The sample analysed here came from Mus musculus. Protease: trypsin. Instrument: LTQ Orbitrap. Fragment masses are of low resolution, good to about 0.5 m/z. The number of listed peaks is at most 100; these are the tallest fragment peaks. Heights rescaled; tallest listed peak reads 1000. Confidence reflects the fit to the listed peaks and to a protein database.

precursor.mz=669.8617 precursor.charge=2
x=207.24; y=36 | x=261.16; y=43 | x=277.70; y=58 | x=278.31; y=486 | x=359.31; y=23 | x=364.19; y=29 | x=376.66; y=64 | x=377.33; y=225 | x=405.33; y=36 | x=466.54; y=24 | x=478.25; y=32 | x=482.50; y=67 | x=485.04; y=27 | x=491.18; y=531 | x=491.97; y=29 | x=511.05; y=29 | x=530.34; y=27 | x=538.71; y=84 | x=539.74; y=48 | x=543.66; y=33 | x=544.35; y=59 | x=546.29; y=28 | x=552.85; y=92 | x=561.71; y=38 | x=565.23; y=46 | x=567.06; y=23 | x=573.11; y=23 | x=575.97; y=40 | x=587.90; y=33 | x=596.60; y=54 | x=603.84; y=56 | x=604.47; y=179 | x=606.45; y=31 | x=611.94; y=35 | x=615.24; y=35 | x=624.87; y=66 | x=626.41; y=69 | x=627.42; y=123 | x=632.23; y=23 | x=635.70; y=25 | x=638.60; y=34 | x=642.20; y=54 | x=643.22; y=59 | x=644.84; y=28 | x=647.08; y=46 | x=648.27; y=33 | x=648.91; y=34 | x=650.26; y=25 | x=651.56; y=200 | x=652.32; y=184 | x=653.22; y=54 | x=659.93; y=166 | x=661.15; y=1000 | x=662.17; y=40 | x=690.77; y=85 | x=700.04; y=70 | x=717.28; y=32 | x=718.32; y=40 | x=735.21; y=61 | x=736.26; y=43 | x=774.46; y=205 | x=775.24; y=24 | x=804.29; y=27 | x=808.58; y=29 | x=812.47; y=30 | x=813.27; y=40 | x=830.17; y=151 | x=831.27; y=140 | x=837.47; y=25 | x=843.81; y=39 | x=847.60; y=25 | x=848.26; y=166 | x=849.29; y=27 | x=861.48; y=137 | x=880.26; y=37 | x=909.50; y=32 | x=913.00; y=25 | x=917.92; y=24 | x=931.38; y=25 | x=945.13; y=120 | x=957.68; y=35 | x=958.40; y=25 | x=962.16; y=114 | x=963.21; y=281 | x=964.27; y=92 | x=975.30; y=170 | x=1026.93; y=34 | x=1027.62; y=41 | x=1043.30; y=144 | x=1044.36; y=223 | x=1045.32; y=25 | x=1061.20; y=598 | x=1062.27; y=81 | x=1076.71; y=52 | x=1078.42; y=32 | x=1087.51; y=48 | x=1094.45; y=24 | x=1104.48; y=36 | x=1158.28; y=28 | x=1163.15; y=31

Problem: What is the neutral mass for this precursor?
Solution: Using (m/z − 1.00728) × 2, the mass is 1337.709 Da.

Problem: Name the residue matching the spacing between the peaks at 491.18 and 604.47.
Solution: The match is leucine or isoleucine (L/I): gap 113.29, residue mass 113.08.

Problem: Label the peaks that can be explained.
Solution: 278.31 (y2), 377.33 (y3), 491.18 (y4), 604.47 (y5), 774.46 (y7), 861.48 (y8), 975.30 (y9), 1104.48 (y10), 552.85 (y10++), 565.23 (b5), 735.21 (b7), 848.26 (b8), 962.16 (b9), 1061.20 (b10), 958.40 (y9-NH3), 1087.51 (y10-NH3), 717.28 (b7-H2O), 830.17 (b8-H2O), 1043.30 (b10-H2O), 1044.36 (b10-NH3), 849.29 (b8 isotope), 1045.32 (b10-NH3 isotope), 1062.27 (b10 isotope)

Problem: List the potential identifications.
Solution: {"SFENSLGINVPR[+6.0201]": "confident"}

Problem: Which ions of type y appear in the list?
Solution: y2, y3, y4, y5, y7, y8, y9 and y10.

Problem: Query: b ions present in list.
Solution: b5, b7, b8, b9 and b10.

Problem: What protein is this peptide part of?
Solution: UTP--glucose-1-phosphate uridylyltransferase (Ugp2, Q91ZJ5), residues 378 to 389.